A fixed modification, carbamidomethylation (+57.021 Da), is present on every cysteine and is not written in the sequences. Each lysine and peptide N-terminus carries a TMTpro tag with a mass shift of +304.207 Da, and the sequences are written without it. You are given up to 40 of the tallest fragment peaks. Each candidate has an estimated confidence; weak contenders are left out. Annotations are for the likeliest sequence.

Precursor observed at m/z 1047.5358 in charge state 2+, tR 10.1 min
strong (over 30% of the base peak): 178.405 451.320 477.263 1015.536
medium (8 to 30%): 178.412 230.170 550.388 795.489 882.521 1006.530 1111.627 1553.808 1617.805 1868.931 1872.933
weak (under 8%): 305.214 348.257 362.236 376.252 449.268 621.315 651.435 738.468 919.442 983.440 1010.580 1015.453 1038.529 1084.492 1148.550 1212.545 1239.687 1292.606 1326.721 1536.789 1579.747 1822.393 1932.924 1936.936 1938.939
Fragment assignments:
mz,ion
1015.536,parent-CH4SO++
477.263,b2
451.320,y1
1553.808,y13-CH4SO
882.521,y6
795.489,y5
1617.805,y13
550.388,y2
1111.627,y8
1010.580,y7
651.435,y3
362.236,b1
1038.529,parent-H2O++
305.214,tag ion
1579.747,b14-CH4SO
738.468,y4
449.268,a2
919.442,b7-CH4SO
1239.687,y9
1084.492,b8
983.440,b7
621.315,b4
1148.550,b9-CH4SO
1292.606,b11-CH4SO
1326.721,y10
1212.545,b9
Proposed peptides:
1) GDGSM(+15.99)SQTQSGSTVK (confident)
PTMs: oxidation on M5
Precursor mass error: +0.7 ppm
Cleavages seen: 13 of 14
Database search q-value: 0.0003
From protein: Protease 1 (P15636)
Location: 297-311
Taxon: Achromobacter lyticus
Specificity: one end was not made by the enzyme

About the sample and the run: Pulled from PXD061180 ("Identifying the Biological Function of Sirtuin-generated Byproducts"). Source species: Homo sapiens. The digest was prepared with trypsin. The measurements used Orbitrap Fusion Lumos as the mass spectrometer and HCD for fragmentation.